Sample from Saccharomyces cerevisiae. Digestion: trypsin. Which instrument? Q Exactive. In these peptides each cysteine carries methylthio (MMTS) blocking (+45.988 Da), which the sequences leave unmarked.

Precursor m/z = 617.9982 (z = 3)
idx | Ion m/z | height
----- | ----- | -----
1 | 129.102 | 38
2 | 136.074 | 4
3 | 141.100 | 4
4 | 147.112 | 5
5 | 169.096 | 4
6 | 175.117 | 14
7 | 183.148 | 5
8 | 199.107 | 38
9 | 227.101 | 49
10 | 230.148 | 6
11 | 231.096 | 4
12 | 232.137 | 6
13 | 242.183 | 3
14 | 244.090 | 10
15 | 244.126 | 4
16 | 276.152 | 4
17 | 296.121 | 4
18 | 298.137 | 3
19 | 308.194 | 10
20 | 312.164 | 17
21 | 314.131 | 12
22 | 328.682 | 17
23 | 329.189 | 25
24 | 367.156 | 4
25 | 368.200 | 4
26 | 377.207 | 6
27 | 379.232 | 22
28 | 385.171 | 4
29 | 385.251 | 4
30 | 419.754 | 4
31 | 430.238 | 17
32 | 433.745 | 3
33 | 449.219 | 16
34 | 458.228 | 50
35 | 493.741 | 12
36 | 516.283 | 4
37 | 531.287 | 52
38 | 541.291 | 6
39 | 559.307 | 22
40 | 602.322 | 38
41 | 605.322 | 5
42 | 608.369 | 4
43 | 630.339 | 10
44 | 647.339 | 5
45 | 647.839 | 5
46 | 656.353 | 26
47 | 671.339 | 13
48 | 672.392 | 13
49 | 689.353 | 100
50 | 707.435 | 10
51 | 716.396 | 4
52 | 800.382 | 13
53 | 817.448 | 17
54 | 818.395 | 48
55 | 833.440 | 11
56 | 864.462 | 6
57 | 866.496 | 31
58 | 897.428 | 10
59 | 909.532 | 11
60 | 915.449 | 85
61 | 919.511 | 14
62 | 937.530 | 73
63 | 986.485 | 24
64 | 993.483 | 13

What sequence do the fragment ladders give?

Precursor record: m/z 617.9982 | charge 3+ | neutral mass 1850.973 Da.

y ladder, starting at 19.018 for water plus a proton, read from the C-terminus:
y1 175.117: +156.099 = R
y2 232.137: +57.020 = G
y3 329.189: +97.052 = P
y4 430.238: +101.049 = T
y5 531.287: +101.049 = T
y6 602.322: +71.035 = A
y7 689.353: +87.031 = S
y8 818.395: +129.042 = E
y9 915.449: +97.054 = P
y10 986.485: +71.036 = A
MH+ - last y ion: 865.50 = a gap that this step does not resolve

Here is the b series, read from the N-terminus and starting from a proton (1.007):
b2 230.148: +229.141 = maybe K + T; order not shown
b? 559.307: +329.159 = a gap that this step does not resolve
b? 656.353: +97.046 = P
b? 866.496: +210.143 = maybe L/I + P; order not shown
b? 937.530: +71.034 = A

Sequence with mass gaps: {229.141}{329.159}P{210.143}APESATTPGR.

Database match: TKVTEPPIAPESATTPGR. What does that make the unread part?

229.141: TK, 229.143 by calculation
329.159: VTE, 329.159 by calculation
210.143: PI, 210.137 by calculation
The peptide's calculated mass is 1850.974 Da.

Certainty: 0.98
Ion assignments: {"175.117": "y1", "232.137": "y2", "329.189": "y3", "430.238": "y4", "531.287": "y5", "602.322": "y6", "689.353": "y7", "818.395": "y8", "915.449": "y9", "458.228": "y9++", "986.485": "y10", "493.741": "y10++", "647.339": "y13++", "230.148": "b2", "559.307": "b5", "656.353": "b6", "328.682": "b6++", "377.207": "b7++", "866.496": "b8", "433.745": "b8++", "937.530": "b9", "312.164": "y3-NH3", "671.339": "y7-H2O", "800.382": "y8-H2O", "897.428": "y9-H2O", "449.219": "y9-H2O++", "541.291": "b5-H2O", "368.200": "b7-H2O++", "919.511": "b9-H2O", "909.532": "a9", "141.100": "AP-CO internal", "169.096": "AP internal", "199.107": "TP internal", "227.101": "EP internal", "231.096": "TE internal", "296.121": "PES-H2O internal", "298.137": "APE internal", "308.194": "PPI internal", "314.131": "PES internal", "379.232": "PPIA internal", "385.171": "APES internal", "605.322": "PPIAPE internal", "647.839": "y13++ iso1"}